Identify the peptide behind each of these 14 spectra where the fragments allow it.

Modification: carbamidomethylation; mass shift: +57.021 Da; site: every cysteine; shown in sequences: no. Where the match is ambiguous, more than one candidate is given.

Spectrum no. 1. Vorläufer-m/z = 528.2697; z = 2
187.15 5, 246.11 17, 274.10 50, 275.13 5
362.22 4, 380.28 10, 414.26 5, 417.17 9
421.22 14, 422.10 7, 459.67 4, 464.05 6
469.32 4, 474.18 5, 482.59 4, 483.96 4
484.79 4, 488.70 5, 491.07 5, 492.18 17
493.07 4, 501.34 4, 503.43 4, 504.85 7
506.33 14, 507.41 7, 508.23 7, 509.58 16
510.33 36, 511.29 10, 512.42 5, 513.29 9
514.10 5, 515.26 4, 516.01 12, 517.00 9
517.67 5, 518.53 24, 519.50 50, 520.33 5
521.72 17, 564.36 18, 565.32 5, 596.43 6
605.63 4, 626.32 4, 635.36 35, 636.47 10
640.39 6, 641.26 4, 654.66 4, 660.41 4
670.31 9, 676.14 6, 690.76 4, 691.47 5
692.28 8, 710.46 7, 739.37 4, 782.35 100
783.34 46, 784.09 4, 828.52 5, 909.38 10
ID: SWFAFAAQK - very high
Fragment annotation:
782.35 y7
519.50 precursor-H2O²⁺
274.10 b2
783.34 y7+i
635.36 y6
564.36 y5
492.18 b4
246.11 a2
421.22 b3
636.47 y6+i
909.38 b8
417.17 y4
692.28 b6-H2O
565.32 y5+i
275.13 y2
474.18 b4-H2O
493.07 b4+i

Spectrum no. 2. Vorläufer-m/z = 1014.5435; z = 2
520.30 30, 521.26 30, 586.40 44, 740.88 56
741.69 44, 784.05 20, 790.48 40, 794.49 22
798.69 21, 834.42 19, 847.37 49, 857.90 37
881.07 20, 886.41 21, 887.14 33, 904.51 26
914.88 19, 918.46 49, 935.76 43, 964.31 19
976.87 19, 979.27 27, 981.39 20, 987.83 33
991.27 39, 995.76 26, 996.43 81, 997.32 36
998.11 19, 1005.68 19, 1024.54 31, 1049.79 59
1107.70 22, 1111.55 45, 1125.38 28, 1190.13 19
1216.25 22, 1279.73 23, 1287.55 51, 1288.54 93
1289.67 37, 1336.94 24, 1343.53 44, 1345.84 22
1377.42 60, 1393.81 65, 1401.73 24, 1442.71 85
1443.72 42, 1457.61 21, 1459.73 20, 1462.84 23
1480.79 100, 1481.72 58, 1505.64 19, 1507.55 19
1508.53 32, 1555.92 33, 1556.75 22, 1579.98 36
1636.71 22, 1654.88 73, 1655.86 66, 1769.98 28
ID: GYDLVSGGTENHLVLVNLK - very high
Fragment annotation:
1480.79 y14
1442.71 b14
1654.88 b16
1655.86 b16+i
1393.81 y13
1049.79 y9
1481.72 y14+i
740.88 y14²⁺
586.40 y5
1343.53 b13
935.76 y8
1443.72 b14+i
790.48 y15²⁺
1579.98 y15
1555.92 b15
520.30 a5
904.51 y17²⁺
1336.94 y12
1279.73 y11
1462.84 y14-H2O
1556.75 b15+i
798.69 y7
1005.68 precursor-H2O²⁺

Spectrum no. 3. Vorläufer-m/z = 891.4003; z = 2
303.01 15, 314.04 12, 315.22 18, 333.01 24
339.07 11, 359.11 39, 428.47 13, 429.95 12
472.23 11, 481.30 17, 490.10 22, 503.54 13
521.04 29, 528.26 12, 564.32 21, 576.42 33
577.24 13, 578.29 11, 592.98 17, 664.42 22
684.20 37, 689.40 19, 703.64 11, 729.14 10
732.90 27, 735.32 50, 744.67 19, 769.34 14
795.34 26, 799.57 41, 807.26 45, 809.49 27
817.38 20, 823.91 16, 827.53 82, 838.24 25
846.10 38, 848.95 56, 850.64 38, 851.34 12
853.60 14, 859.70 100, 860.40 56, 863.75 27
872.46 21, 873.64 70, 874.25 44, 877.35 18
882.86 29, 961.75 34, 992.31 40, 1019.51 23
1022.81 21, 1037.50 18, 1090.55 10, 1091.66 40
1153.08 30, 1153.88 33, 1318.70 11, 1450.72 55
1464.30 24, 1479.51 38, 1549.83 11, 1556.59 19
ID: M(+15.99)NAMNNASDNASELKR - low; alternatively MNAM(+15.99)NNASDNASELKR - low
These differ only in where the modification sits.
Fragment annotation (top candidate):
735.32 a7
1479.51 b14
333.01 b3
1019.51 y9
817.38 y7
315.22 b3-H2O
303.01 y2
528.26 y4-NH3
1318.70 y12
703.64 y6
1090.55 y10

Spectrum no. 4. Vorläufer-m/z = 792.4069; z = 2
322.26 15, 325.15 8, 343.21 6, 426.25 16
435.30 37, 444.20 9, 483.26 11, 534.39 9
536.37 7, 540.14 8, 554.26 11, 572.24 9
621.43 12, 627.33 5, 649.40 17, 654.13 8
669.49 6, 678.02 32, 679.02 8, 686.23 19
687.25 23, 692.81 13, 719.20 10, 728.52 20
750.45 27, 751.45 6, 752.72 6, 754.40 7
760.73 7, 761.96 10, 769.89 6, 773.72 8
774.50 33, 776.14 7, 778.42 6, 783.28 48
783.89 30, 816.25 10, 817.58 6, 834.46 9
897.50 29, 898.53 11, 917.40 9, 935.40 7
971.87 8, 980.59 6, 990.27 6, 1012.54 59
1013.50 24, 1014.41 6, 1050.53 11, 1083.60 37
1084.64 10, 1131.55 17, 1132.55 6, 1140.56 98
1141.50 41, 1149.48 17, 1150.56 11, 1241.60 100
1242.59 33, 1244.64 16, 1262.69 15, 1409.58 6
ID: GATITGADFTDVLFR - very high
Fragment annotation:
1241.60 y11
1140.56 y10
1012.54 y8
783.28 precursor-H2O²⁺
1141.50 y10+i
1083.60 y9
435.30 y3
1242.59 y11+i
678.02 y12²⁺
897.50 y7
750.45 y6
1013.50 y8+i
687.25 b8
728.52 y13²⁺
1131.55 b12-H2O
1149.48 b12
649.40 y5
426.25 b5-H2O
1244.64 b13-H2O
322.26 y2
1262.69 b13
621.43 y11²⁺
1050.53 b11
554.26 b7-H2O
898.53 y7+i
1150.56 b12+i
483.26 b6-H2O
1084.64 y9+i
917.40 b10-H2O
534.39 y4
444.20 b5
572.24 b7
834.46 b9
325.15 b4-H2O
935.40 b10
751.45 y6+i
343.21 b4
1409.58 b14

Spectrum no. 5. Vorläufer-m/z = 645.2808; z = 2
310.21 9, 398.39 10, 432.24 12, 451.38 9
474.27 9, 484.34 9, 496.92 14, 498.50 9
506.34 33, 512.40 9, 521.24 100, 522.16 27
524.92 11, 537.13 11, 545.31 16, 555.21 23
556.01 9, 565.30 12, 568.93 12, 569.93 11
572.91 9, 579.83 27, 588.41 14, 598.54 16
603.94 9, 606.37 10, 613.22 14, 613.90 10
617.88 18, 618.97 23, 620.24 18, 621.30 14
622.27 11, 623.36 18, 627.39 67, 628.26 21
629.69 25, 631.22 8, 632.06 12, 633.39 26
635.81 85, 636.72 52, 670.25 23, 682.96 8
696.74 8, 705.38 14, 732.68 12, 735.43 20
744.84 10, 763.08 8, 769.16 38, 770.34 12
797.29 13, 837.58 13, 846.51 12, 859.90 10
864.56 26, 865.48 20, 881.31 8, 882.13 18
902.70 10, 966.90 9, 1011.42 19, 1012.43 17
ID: MFM(+15.99)EDVPNYK - very high
Fragment annotation:
521.24 y4
635.81 precursor-H2O²⁺
769.16 b6
506.34 y8²⁺
522.16 y4+i
864.56 y7
670.25 b5
555.21 b4
735.43 y6
1011.42 y8
620.24 y5
770.34 b6+i
537.13 b4-H2O
310.21 y2

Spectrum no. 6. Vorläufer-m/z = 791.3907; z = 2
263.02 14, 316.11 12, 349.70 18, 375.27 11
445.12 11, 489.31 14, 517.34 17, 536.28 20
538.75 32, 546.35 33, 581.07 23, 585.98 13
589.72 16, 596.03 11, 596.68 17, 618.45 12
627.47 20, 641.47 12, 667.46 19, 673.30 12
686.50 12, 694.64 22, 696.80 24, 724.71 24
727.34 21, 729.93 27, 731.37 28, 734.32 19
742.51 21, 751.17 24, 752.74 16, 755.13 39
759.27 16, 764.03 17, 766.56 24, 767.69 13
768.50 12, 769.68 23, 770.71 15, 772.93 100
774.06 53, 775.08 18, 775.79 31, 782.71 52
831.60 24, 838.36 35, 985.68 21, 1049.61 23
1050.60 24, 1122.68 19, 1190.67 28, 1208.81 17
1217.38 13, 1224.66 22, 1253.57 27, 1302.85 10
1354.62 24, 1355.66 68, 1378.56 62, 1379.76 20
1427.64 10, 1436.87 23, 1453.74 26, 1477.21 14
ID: KVTGFTNSEEDAVGK - very high
Fragment annotation:
1378.56 b13
782.71 precursor-H2O²⁺
731.37 b7-NH3
1190.67 b11-H2O
1253.57 y12
1453.74 y14
1354.62 y13
1049.61 y10
727.34 y14²⁺
627.47 y12²⁺
489.31 y5
618.45 y6

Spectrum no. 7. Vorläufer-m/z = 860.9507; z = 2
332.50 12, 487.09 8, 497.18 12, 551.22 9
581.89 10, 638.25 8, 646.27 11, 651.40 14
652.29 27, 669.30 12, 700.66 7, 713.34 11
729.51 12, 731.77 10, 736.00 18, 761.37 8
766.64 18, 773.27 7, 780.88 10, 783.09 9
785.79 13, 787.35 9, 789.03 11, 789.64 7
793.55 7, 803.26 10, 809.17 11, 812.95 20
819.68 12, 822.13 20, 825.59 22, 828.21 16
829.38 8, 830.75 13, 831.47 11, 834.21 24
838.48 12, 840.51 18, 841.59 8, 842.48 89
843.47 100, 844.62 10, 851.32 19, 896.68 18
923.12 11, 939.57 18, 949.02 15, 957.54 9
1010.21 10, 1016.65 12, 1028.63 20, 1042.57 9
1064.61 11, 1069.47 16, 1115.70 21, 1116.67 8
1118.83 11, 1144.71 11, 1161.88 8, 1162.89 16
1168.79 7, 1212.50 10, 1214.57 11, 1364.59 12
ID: YAANSVSYVNPPTPLK - high
Fragment annotation:
652.29 y6
1115.70 y10
1028.63 y9
766.64 y7
1069.47 b10
651.40 y12²⁺
1364.59 b13
838.48 b8-H2O
1214.57 y11
1116.67 y10+i

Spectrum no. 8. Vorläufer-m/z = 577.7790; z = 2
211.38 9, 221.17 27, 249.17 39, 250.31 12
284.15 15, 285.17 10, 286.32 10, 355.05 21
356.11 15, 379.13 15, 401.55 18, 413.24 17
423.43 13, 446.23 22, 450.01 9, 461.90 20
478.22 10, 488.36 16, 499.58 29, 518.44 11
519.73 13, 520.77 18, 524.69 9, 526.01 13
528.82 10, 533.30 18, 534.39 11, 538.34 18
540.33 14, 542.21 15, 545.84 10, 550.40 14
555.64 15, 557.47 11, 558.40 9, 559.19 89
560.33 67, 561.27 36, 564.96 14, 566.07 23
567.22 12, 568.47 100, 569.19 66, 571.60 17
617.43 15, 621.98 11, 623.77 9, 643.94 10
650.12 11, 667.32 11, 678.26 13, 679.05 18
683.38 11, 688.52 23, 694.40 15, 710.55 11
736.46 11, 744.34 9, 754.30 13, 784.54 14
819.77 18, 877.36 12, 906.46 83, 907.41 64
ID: TFSMAELEAR - very high
Fragment annotation:
568.47 precursor-H2O²⁺
906.46 y8
249.17 b2
221.17 a2
688.52 y6
538.34 b5
488.36 y4
617.43 y5
667.32 b6

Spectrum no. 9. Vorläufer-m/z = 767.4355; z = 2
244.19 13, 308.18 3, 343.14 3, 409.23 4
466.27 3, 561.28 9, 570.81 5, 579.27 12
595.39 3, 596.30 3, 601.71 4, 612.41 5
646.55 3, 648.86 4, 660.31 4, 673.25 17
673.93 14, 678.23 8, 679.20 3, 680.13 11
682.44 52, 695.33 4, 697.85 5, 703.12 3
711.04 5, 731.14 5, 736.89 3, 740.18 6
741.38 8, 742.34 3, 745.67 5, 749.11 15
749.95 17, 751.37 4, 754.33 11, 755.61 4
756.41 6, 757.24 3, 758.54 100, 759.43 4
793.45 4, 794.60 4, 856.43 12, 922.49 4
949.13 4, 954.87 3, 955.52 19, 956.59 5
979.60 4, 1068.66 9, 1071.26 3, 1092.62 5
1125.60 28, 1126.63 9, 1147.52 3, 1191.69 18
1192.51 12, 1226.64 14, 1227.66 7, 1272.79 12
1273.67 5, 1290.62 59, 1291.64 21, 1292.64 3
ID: LGHTGIVDEGLVVPK - very high
Fragment annotation:
758.54 precursor-H2O²⁺
1290.62 b13
682.44 y13²⁺
1125.60 y11
1291.64 b13+i
955.52 y9
1191.69 b12
1226.64 y12
244.19 y2
579.27 b6
1192.51 b12+i
856.43 y8
1272.79 b13-H2O
1126.63 y11+i
1068.66 y10
561.28 b6-H2O
741.38 y7
678.23 b7
1227.66 y12+i
1092.62 b11
1273.67 b13-H2O+i
711.04 y14²⁺
956.59 y9+i
612.41 y6
409.23 b4
660.31 b7-H2O
922.49 b9
793.45 b8
308.18 b3
679.20 b7+i
742.34 y7+i
466.27 b5
343.14 y3
595.39 y6-NH3

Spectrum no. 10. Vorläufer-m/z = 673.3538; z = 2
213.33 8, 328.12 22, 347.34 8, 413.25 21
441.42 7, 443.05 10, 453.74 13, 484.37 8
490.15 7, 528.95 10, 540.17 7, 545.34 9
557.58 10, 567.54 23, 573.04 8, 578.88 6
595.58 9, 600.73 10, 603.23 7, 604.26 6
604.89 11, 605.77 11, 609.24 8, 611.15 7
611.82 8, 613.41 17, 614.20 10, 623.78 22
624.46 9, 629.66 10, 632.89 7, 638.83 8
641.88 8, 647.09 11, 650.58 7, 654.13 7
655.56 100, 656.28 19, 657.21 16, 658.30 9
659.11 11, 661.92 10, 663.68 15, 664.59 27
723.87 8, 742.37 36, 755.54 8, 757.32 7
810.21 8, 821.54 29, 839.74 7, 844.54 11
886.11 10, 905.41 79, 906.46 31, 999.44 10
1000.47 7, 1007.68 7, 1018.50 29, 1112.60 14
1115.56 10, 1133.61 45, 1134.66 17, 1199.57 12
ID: VLDIYEEHLSK - very high
Fragment annotation:
905.41 y7
1133.61 y9
742.37 y6
906.46 y7+i
1018.50 y8
664.59 precursor-H2O²⁺
567.54 y9²⁺
328.12 b3
623.78 y10²⁺
413.25 a4
613.41 y5
1134.66 y9+i
1112.60 b9
1199.57 b10
999.44 b8
1115.56 y9-H2O
484.37 y4
347.34 y3
441.42 b4

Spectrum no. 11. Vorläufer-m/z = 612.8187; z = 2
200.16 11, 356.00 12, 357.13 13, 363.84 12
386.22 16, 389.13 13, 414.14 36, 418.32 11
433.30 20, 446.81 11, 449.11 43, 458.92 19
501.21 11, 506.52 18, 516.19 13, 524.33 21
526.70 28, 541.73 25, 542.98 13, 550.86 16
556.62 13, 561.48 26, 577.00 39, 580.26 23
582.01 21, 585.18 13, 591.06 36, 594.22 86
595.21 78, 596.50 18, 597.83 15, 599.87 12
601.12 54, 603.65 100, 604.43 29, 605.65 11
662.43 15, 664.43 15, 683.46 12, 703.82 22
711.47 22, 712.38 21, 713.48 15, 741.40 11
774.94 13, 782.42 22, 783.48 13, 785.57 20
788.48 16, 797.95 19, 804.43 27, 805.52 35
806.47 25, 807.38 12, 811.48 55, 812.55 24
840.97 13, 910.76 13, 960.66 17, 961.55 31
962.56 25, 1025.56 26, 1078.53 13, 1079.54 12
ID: AQDVFSAM(+15.99)LVK - very high
Fragment annotation:
603.65 precursor-H2O²⁺
811.48 y7
414.14 b4
961.55 b9-H2O
561.48 b5
1025.56 y9
812.55 y7+i
506.52 y4
386.22 a4
664.43 y6
1078.53 b10
1079.54 b10+i
200.16 b2

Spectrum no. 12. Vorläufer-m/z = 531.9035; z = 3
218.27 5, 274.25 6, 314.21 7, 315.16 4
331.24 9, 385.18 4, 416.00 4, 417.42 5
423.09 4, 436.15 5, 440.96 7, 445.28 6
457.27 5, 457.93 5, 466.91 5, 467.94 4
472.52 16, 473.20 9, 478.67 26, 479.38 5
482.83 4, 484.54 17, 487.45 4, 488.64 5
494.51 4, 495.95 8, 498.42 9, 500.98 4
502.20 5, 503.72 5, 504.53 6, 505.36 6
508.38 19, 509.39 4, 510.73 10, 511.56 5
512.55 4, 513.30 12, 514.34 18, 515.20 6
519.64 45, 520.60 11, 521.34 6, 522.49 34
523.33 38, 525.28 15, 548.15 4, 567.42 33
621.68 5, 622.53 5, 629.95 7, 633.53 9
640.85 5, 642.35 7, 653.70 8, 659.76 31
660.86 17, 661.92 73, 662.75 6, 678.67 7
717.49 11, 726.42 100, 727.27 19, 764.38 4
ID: AAEGM(+15.99)QTSHFDEVR - high
Fragment annotation:
726.42 y12²⁺
661.92 y11²⁺
508.38 y13³⁺
717.49 y12-H2O²⁺
633.53 y10²⁺
495.95 y8²⁺
274.25 y2

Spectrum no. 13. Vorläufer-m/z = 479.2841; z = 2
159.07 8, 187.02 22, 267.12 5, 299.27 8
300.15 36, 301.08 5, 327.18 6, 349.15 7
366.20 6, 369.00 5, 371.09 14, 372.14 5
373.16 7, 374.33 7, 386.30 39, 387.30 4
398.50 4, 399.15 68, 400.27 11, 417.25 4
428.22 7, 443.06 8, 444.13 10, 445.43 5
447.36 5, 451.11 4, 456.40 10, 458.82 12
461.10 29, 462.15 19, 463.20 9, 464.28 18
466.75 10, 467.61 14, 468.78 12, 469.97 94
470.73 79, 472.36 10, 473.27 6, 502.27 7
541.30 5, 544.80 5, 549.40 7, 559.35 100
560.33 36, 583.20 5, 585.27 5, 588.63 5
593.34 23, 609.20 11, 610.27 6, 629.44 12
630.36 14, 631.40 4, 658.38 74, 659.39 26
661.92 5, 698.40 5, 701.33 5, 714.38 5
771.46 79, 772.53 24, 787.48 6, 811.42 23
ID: GELVGEILK - very high
Fragment annotation:
559.35 y5
469.97 precursor-H2O²⁺
771.46 y7
658.38 y6
399.15 b4
386.30 y7²⁺
560.33 y5+i
300.15 b3
659.39 y6+i
772.53 y7+i
811.42 b8
187.02 b2
400.27 b4+i
159.07 a2
502.27 y4
373.16 y3
428.22 a5
585.27 b6
698.40 b7
541.30 y5-H2O

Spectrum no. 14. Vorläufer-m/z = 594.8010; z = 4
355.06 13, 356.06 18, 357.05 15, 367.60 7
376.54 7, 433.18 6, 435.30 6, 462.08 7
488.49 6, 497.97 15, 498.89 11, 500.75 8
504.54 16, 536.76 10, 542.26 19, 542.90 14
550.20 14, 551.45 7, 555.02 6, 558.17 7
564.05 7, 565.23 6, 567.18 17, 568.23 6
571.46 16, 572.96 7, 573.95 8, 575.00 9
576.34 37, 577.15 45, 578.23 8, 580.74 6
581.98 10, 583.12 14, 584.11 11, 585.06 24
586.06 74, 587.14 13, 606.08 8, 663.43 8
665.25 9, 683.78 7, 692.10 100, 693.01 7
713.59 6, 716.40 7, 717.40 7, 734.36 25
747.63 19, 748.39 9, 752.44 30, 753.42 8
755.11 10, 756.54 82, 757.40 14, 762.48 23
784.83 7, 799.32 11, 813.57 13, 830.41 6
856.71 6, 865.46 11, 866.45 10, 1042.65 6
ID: IPLDPESLEGNLNDHTHSFLK - very high
Fragment annotation:
692.10 y12²⁺
756.54 y13²⁺
752.44 b7
734.36 b7-H2O
571.46 y15³⁺
865.46 b8
665.25 b6
753.42 b7+i
663.43 y11²⁺
435.30 y7²⁺
856.71 y15²⁺

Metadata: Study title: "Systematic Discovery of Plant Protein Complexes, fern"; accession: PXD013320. The sample is from Ceratopteris richardii. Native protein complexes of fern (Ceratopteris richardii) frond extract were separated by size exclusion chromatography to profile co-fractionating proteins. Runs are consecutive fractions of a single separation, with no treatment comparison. The sample was digested using trypsin. Acquisition instrument: Orbitrap Fusion. The fragment scans are low resolution (about ±0.5 m/z).